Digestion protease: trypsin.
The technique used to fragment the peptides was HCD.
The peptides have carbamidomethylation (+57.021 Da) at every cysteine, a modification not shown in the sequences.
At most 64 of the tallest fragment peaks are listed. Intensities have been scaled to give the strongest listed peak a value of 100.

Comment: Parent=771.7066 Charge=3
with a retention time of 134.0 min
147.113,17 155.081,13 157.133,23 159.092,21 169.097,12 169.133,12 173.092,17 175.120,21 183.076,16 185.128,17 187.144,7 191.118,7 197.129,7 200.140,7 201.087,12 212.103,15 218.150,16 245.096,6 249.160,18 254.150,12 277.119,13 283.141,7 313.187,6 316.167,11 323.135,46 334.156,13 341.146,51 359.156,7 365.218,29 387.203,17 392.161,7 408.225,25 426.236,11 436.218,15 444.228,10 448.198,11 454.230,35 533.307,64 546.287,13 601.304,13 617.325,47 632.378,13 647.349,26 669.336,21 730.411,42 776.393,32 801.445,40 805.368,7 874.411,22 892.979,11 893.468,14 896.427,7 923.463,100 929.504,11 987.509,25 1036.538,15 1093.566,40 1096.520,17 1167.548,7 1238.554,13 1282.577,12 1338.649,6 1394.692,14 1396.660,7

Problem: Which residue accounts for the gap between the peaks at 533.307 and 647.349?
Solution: The match is asparagine (N): gap 114.042, residue mass 114.043.

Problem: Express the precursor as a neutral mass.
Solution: 2312.098 Da, which is the difference m/z − 1.00728 multiplied by 3.

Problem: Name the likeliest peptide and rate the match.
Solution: {"EAGTIFWNGPM[Oxidation]GIFENPAFAK": 0.99}

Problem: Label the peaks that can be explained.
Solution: 147.11 y1; 155.08 GP internal; 159.09 immonium W; 169.10 PA internal; 173.09 a2; 183.08 b2-H2O; 200.14 y2-H2O; 201.09 b2; 212.10 NP internal; 218.15 y2; 245.10 PM[Oxidation] internal; 277.12 FE internal; 283.14 NPA internal; 316.17 PAF internal; 334.16 FW internal; 341.15 b4-H2O; 359.16 b4; 365.22 y3; 387.20 PAFA internal; 448.20 FWN internal; 454.23 b5-H2O; 533.31 y5; 647.35 y6; 669.34 y12++; 776.39 y7; 923.46 y8; 1036.54 y9; 1093.57 y10

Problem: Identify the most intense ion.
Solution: m/z 923.463 is identified as y8, representing the last 8 residues (FENPAFAK), charge 1+.

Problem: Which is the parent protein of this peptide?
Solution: Phosphoglycerate kinase (pgk, P62410, Bdellovibrio bacteriovorus), residues 315 to 335.

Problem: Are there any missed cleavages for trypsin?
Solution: Count: 0.